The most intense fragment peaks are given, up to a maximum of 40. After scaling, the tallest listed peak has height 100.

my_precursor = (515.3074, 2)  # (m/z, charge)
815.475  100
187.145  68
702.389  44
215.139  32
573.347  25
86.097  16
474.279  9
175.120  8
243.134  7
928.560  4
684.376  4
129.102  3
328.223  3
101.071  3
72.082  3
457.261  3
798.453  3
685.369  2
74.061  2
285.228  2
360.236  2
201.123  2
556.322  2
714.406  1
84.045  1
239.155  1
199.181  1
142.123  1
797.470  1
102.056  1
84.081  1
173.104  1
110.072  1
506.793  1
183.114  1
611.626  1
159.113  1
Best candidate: TIIEVNGKR, near certain, 99%
Mods: none; Matched intensity: 94%; Residues the ladder does not order: G7-K8
Annotated peaks:
  72.082 immonium V
  74.061 a1
  84.045 immonium E-H2O
  84.081 immonium K-NH3
  86.097 immonium L/I
  102.056 immonium E
  175.120 y1
  187.145 a2
  215.139 b2
  243.134 int(IE)
  328.223 b3
  360.236 y3
  474.279 y4
  506.793 parent-NH3++
  556.322 y5-NH3
  573.347 y5
  684.376 y6-H2O
  685.369 y6-NH3
  702.389 y6
  797.470 y7-H2O
  798.453 y7-NH3
  815.475 y7
  928.560 y8

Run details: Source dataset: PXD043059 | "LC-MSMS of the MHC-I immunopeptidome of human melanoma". Sampled organism(s): Homo sapiens. Recorded for this sample: extract: MHC class I immunoprecipitated peptides. No protease was added before measurement. Spectra from orbitrap.